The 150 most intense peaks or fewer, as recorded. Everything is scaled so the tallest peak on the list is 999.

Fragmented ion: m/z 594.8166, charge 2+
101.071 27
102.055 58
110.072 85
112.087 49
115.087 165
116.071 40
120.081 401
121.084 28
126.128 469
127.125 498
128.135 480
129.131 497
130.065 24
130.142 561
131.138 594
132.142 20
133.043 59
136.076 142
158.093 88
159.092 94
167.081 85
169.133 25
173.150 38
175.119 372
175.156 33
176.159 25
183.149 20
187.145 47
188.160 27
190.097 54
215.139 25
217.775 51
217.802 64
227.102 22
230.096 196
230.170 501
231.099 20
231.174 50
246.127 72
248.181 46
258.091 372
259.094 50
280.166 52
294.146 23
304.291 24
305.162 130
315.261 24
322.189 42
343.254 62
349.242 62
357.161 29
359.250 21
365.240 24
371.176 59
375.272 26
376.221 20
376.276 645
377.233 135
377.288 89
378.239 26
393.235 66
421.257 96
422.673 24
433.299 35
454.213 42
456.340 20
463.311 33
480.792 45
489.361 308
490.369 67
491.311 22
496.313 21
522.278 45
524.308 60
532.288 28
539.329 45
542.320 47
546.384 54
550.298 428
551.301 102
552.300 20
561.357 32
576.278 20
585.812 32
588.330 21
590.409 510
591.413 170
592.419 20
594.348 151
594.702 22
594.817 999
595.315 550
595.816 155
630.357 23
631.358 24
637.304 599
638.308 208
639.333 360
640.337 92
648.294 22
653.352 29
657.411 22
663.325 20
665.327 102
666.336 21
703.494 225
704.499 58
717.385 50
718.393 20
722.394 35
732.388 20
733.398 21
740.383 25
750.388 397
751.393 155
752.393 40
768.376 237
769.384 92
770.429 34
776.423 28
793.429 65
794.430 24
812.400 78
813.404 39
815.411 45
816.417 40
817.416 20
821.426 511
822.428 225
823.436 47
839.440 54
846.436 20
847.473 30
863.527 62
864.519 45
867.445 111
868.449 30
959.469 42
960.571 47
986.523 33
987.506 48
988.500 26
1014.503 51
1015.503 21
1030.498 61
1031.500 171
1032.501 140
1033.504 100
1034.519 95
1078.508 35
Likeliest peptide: [TMT6plex]-FFN[Deamidated]EVFR
Posterior probability: 99%
Other candidates: -
Modified residues: a TMT 6/10/11-plex tag on the N-terminus and deamidation on N3
Chemical formula: C55[13C]4H82N11[15N]O14
Monoisotopic mass: 1187.6178 Da
Error: +0.7 ppm
Share of listed intensity explained: 50%
Bond coverage: 6 of 6
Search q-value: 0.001
Protein match: Carnitine O-palmitoyltransferase 2, mitochondrial (Cpt2, P18886)
Position in protein: 383-389
Identified fragments: 175.119: y1, 322.189: y2, 421.257: y3, 550.298: y4, 665.327: y5, 812.400: y6, 377.233: b1, 524.308: b2, 639.333: b3, 768.376: b4, 867.445: b5, 1014.503: b6, 158.093: y1-NH3, 305.162: y2-NH3, 532.288: y4-H2O, 648.294: y5-NH3, 349.242: a1, 496.313: a2, 740.383: a4, 986.523: a6, 585.812: precursor-H2O++, 594.817: precursor++, 102.055: imm. E, 112.087: imm. R-NH3, 120.081: imm. F, 230.170: tag ion, 126.128: reporter, 127.125: reporter, 128.135: reporter, 129.131: reporter, 130.142: reporter, 131.138: reporter, 121.084: imm. F isotope, 132.142: reporter isotope, 231.174: tag ion isotope, 378.239: b1 isotope, 551.301: y4 isotope, 552.300: y4 2nd isotope, 595.315: precursor++ isotope, 595.816: precursor++ 2nd isotope, 640.337: b3 isotope, 666.336: y5 isotope, 769.384: b4 isotope, 813.404: y6 isotope, 868.449: b5 isotope, 1015.503: b6 isotope

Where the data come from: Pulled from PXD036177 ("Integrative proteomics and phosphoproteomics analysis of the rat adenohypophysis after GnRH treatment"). Biological source: Rattus norvegicus. Recorded for this sample: material: adenohypophysis; multiplexed conditions: negative control and GnRH (gonadorelin) treated. Digestion: trypsin. Instrument = Q Exactive HF; fragmentation = HCD.